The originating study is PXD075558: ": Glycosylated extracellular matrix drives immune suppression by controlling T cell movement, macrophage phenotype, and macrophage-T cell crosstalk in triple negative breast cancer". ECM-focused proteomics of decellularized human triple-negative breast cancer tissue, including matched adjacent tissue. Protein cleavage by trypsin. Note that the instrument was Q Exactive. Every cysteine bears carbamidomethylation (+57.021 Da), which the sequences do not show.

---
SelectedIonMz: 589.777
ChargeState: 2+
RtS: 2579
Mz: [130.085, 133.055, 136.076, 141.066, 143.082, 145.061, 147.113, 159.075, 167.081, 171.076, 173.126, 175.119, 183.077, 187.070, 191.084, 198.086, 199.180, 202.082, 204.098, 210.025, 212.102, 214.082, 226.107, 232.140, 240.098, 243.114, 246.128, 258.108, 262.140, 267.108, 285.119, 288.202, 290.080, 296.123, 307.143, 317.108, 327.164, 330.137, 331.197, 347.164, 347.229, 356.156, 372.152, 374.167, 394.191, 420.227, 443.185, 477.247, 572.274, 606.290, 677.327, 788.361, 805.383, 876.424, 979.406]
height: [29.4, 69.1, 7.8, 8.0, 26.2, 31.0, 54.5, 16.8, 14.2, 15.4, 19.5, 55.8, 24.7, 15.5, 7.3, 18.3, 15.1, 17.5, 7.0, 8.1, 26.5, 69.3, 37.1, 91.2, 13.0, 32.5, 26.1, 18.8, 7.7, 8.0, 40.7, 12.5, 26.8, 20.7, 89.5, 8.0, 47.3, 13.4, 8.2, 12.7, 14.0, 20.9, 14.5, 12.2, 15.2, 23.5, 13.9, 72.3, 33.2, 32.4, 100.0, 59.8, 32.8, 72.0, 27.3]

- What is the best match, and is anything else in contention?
  SGSAAQAEGLCK
Estimated probability: 99%

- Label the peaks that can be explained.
  y1-NH3	130.085
int(SA-H2O)	141.066
int(AA)	143.082
b2	145.061
y1	147.113
int(SA)	159.075
int(EG)	187.070
a3	204.098
b3-H2O	214.082
int(AEG-H2O)	240.098
int(AEG)	258.108
b4-H2O	285.119
y2	307.143
b5-H2O	356.156
b5	374.167
y7-H2O++	394.191
y3	420.227
y4	477.247
y5	606.290
y6	677.327
y7-NH3	788.361
y7	805.383
y8	876.424

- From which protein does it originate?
  Dol-P-Man:Man(5)GlcNAc(2)-PP-Dol alpha-1,3-mannosyltransferase (ALG3, Q92685), residues 11 to 22.